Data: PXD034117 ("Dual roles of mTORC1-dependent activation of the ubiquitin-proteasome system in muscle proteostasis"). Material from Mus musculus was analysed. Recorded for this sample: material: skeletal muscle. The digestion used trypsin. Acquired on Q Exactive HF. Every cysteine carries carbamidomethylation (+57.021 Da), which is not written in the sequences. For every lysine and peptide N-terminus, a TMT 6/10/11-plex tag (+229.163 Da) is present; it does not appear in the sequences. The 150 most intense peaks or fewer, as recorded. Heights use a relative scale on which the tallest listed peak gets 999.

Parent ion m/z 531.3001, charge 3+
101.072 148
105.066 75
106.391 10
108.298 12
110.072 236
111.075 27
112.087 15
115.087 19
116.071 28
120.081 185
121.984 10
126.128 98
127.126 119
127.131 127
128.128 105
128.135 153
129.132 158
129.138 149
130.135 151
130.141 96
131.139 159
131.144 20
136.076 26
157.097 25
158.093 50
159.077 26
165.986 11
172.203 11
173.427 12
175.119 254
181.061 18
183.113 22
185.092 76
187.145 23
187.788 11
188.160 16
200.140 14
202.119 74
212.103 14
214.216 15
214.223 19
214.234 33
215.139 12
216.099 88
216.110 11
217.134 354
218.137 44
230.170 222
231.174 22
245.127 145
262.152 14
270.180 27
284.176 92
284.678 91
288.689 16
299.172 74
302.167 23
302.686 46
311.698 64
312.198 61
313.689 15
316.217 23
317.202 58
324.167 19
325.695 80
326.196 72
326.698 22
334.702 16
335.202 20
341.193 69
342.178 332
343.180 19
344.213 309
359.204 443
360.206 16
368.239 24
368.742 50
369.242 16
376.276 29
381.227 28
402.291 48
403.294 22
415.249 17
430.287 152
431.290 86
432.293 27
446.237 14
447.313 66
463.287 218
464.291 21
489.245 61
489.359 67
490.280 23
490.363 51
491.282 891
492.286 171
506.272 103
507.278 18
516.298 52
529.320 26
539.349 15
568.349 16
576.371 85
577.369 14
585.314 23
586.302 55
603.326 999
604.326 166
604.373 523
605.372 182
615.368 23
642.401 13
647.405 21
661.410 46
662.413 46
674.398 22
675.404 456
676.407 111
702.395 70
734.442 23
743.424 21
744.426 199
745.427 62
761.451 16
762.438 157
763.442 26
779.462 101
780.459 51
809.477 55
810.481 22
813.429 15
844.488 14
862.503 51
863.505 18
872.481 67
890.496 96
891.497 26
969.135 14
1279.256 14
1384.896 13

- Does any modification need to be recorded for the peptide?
  No.

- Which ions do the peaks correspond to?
  immonium Q = 101.072 | immonium R-17 = 112.087 | immonium F = 120.081 | reporter = 126.128 | reporter = 127.126 | reporter = 127.131 | reporter = 128.128 | reporter = 128.135 | reporter = 129.132 | reporter = 129.138 | reporter = 130.135 | reporter = 130.141 | reporter = 131.139 | reporter = 131.144 | int PS-28 = 157.097 | y1-17 = 158.093 | int AS = 159.077 | y1 = 175.119 | int PS = 185.092 | int SQ = 216.099 | tag ion = 230.170 | tag ion M+1 = 231.174 | y2-17 = 245.127 | y2 = 262.152 | y5^2 = 302.167 | a1 = 316.217 | y3-18 = 341.193 | y3-17 = 342.178 | y3-17 M+1 = 343.180 | b1 = 344.213 | y3 = 359.204 | y3 M+1 = 360.206 | a2 = 463.287 | a2 M+1 = 464.291 | y4-17 = 489.245 | b2 = 491.282 | b2 M+1 = 492.286 | y4 = 506.272 | y4 M+1 = 507.278 | a3 = 576.371 | a3 M+1 = 577.369 | y5-18 = 585.314 | y5-17 = 586.302 | y5 = 603.326 | y5 M+1 = 604.326 | b3 = 604.373 | b3 M+1 = 605.372 | a4 = 647.405 | b4 = 675.404 | b4 M+1 = 676.407 | y6 = 702.395 | a5 = 734.442 | b5-18 = 744.426 | b5-18 M+1 = 745.427 | b5 = 762.438 | b5 M+1 = 763.442 | y7-17 = 813.429 | a6 = 862.503 | a6 M+1 = 863.505 | b6-18 = 872.481 | b6 = 890.496 | b6 M+1 = 891.497

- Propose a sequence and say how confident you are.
  NFLASQVPFPSR 99%